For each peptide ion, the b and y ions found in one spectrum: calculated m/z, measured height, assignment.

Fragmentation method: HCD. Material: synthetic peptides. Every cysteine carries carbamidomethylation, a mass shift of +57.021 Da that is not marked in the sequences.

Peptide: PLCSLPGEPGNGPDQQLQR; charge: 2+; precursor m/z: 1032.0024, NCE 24
175.119:60 [y1]|211.144:30 [b2]|303.178:27 [y2]|371.175:167 [b3]|416.262:26 [y3]|458.207:167 [b4]
544.320:35 [y4]|571.291:457 [b5]|668.344:22 [b6]|672.379:89 [y5]|746.861:249 [y14++]|803.403:42 [y15++]
854.408:286 [b8]|884.458:29 [y7]|926.934:46 [y17++]|941.480:106 [y8]|1122.525:38 [b11]|1209.597:607 [y11]
1338.640:32 [y12]|1391.626:20 [b14]|1395.661:61 [y13]|1492.714:1000 [y14]|1605.798:40 [y15]

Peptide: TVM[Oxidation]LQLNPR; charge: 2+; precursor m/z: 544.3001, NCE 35
175.119:1000 [y1]|201.123:999 [b2]|272.172:588 [y2]|348.159:335 [b3]|386.215:240 [y3]|444.242:176 [y7++]
499.299:494 [y4]|627.357:706 [y5]|702.385:134 [b6]|740.441:716 [y6]|887.477:564 [y7]

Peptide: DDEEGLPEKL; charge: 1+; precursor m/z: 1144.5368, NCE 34
132.102:3 [y1]|231.061:125 [b2]|260.197:671 [y2]|360.104:131 [b3]|389.239:114 [y3]|486.292:1000 [y4]
489.146:42 [b4]|546.168:183 [b5]|599.376:52 [y5]|656.398:42 [y6]|659.252:33 [b6]|756.305:4 [b7]
785.440:18 [y7]|885.347:3 [b8]|914.483:19 [y8]|1029.510:11 [y9]

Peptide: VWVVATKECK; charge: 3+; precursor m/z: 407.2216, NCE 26
147.113:107 [y1]|286.155:688 [b2]|307.143:189 [y2]|333.168:72 [y5++]|368.687:293 [y6++]|385.223:108 [b3]
418.221:478 [y7++]|436.186:86 [y3]|467.755:877 [y8++]|560.795:671 [y9++]|564.281:125 [y4]|665.329:264 [y5]
736.366:1000 [y6]|835.434:886 [y7]|934.503:107 [y8]